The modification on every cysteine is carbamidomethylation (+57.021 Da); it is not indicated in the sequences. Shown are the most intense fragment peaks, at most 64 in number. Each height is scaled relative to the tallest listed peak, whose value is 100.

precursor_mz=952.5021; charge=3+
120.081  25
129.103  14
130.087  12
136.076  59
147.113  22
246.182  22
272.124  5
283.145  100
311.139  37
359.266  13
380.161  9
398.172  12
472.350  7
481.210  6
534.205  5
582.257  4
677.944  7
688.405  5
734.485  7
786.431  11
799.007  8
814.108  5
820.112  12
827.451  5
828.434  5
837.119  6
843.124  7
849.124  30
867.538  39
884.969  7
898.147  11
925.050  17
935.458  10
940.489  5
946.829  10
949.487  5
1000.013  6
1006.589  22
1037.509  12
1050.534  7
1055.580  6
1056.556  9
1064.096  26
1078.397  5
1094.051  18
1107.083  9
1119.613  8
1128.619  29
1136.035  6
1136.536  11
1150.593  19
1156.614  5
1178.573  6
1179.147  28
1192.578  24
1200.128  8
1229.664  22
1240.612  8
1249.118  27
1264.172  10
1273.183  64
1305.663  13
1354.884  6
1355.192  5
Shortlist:
#1 YFSTTEDYDHEITGLRVSVGLLLVK (confident, 99%)
Chemical formula: C130H203N31O41; Monoisotopic mass: 2854.4753 Da; Mass error: +3.2 ppm; Bond coverage: 17 of 24; Source protein: Pancreatic adenocarcinoma up-regulated factor (ZG16B, Q96DA0); Position in protein: 27-51
Identified fragments: 283.15 (a2), 1273.18 (y23²⁺), 136.08 (imm. Y), 867.54 (y16²⁺), 311.14 (b2), 849.12 (y23³⁺), 1128.62 (y20²⁺), 1179.15 (y21²⁺), 1249.12 (b22²⁺), 1064.10 (y19²⁺), 120.08 (imm. F), 1192.58 (b21²⁺), 1006.59 (y18²⁺), 147.11 (y1), 1229.66 (y22²⁺), 246.18 (y2), 925.05 (y17²⁺), 129.10 (y1-H2O), 1305.66 (b23²⁺), 359.27 (y3), 130.09 (y1-NH3), 820.11 (y22³⁺), 398.17 (b3), 1136.54 (b20²⁺+i), 898.15 (y24³⁺), 946.83 (prec-NH3³⁺), 1264.17 (y23-H2O²⁺), 380.16 (b3-H2O), 799.01 (y15²⁺), 1240.61 (b22-NH3²⁺), 1119.61 (y20-H2O²⁺), 734.49 (y14²⁺), 677.94 (y13²⁺), 472.35 (y4), 1354.88 (y13), 481.21 (b4-H2O), 1136.04 (b20²⁺), 1055.58 (y19-NH3²⁺), 1355.19 (b24²⁺), 582.26 (b5-H2O)

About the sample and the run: Material from Homo sapiens was analysed. The sample: material: saliva; clinical group: healthy. The protease here was trypsin. Fragmentation by HCD.